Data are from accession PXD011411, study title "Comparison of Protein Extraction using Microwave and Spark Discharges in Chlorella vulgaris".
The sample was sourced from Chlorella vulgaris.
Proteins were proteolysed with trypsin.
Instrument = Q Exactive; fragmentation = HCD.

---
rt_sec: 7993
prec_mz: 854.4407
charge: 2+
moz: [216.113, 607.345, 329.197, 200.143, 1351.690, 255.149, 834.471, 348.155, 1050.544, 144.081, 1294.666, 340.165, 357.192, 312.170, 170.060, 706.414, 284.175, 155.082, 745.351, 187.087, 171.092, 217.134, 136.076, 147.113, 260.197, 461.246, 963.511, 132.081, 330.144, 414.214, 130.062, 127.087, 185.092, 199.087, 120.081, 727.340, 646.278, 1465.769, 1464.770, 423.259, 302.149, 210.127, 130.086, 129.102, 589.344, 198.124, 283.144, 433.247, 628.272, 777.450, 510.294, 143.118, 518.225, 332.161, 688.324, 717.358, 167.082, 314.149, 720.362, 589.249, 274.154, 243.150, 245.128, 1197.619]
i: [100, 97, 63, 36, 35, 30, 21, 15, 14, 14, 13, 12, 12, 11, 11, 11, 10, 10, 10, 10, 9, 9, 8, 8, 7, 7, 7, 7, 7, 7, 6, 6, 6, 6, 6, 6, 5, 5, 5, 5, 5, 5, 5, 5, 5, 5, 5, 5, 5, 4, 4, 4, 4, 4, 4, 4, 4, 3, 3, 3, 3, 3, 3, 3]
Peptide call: [Carbamidomethyl]-WLGPFSEGAVPSYLK
Certainty: moderate, 70%
Runners-up: something unlisted, very weak, 30%
Ion assignments: 147.113 y1, 260.197 y2, 423.259 y3, 510.294 y4, 607.345 y5, 706.414 y6, 777.450 y7, 834.471 y8, 963.511 y9, 1050.544 y10, 1197.619 y11, 1294.666 y12, 1351.690 y13, 1464.770 y14, 357.192 b2, 414.214 b3, 129.102 y1-18, 130.086 y1-17, 216.113 a1, 329.197 a2, 127.087 int. GP-28, 155.082 int. GP, 167.082 int. PS-18, 185.092 int. PS, 217.134 int. PF-28, 245.128 int. PF, 302.149 int. GPF, 314.149 int. PFS-18, 330.144 int. PSY-18, 332.161 int. PFS, 348.155 int. PSY, 518.225 int. PFSEG, 120.081 Imm-F, 136.076 Imm-Y, 1465.769 y14 13C